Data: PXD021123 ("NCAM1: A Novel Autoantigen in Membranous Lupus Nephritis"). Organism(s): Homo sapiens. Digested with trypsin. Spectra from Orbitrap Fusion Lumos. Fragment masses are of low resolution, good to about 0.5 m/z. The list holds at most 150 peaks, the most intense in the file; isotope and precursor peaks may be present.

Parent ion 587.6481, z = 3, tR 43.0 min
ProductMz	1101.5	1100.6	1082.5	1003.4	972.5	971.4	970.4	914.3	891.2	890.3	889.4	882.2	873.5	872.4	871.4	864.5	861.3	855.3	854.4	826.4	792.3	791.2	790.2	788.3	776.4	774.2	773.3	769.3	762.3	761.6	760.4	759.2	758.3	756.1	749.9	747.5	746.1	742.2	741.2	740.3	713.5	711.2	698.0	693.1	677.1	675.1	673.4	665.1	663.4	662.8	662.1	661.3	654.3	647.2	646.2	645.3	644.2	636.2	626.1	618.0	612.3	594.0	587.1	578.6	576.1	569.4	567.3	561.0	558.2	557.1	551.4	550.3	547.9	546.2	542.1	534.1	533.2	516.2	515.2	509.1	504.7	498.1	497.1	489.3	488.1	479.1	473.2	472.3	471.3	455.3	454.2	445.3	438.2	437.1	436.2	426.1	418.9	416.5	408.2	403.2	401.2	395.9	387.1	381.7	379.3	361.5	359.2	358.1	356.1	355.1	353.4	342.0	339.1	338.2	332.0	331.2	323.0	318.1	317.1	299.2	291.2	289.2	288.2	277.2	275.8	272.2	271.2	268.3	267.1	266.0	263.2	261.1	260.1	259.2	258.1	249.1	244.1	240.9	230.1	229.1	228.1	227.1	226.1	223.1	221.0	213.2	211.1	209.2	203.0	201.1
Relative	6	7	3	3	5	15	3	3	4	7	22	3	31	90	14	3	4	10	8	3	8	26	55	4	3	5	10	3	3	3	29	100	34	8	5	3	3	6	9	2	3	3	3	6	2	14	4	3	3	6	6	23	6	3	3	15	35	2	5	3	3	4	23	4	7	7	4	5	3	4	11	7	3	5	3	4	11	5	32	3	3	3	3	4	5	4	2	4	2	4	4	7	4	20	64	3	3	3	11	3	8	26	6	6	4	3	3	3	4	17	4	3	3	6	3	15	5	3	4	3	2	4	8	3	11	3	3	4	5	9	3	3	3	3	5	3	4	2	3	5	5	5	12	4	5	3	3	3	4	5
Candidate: HQGLPQEVLN(deam)ENLLR - 70%; HQGLPQEVLNEN(deam)LLR - 20%
The doubt is over which residue is modified.
Protein: Alpha-S1-casein (CSN1S1, P02662)
Taxon: Bos taurus
Measured neutral mass: 1759.922 Da
Peak annotations (top candidate): 266.0 b2, 288.2 y2, 323.0 b3, 331.2 b6^2+, 395.9 b7^2+, 401.2 y3, 436.2 b4, 437.1 b4 isotope, 515.2 y4, 533.2 b5, 534.1 b5 isotope, 644.2 y5, 645.3 y5 isotope, 661.3 b6, 662.1 b6 isotope, 759.2 y6, 760.4 y6 isotope, 773.3 b7-NH3, 774.2 b7-NH3 isotope, 790.2 b7, 791.2 b7 isotope, 871.4 b8-H2O, 872.4 y7, 873.5 y7 isotope, 889.4 b8, 890.3 b8 isotope, 971.4 y8, 972.5 y8 isotope